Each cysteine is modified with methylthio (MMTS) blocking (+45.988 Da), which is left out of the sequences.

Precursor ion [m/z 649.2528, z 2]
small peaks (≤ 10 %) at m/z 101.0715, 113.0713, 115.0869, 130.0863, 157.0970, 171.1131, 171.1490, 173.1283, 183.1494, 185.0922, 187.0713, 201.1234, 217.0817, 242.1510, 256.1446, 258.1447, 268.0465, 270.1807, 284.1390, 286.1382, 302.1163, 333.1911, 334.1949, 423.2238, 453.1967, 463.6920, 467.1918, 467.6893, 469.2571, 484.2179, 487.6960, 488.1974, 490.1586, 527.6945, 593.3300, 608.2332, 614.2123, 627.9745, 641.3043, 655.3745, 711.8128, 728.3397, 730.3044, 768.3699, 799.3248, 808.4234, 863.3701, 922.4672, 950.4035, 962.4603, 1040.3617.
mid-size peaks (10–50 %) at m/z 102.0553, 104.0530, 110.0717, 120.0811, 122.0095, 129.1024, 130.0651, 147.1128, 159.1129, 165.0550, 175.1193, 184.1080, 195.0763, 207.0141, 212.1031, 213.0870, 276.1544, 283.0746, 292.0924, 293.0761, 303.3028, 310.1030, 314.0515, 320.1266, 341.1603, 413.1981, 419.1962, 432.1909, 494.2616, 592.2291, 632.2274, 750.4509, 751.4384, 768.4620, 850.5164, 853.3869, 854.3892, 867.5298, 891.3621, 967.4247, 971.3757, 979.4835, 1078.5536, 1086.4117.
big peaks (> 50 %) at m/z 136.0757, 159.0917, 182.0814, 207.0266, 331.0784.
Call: NPDGDKGPWCY, 0.99
Elemental formula: C56H76N14O18S2 | Monoisotopic mass: 1296.4903 Da | Intensity explained: 32% | Source protein: Plasminogen (Plg, P20918) | Taxon: Mus musculus | Neutral mass: 1296.491 Da | Peptide ends: one end was not made by the enzyme | Order not fixed by the main ion series: G4-D5, K6-G7, P8-W9
Peak labels:
y1: 182.0814
imm(Y): 136.0757
y2: 331.0784
imm(W): 159.0917
y8: 971.3757
b2-17: 195.0763
y10^2+: 592.2291
b2: 212.1031
y9: 1086.4117
b3-17: 310.1030
a2: 184.1080
int GPW: 341.1603
b9: 967.4247
int KGPW: 469.2571
b9^2+: 484.2179
y4: 614.2123
y6: 799.3248
b9-17: 950.4035
int GPWC: 490.1586

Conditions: This sample is of Mus musculus origin. Sample conditions: strain: TSGFP trophoblast stem cell line; material: trophoblast stem cells; genotype: Tbl1x-3xFlag overexpression; treatment: PD0325901; dose: 3 µM; extract: anti-FLAG co-immunoprecipitation of nuclear extract, on-bead digest; method: Q Exactive HF. Digestion: trypsin. Precursor fragmentation: HCD.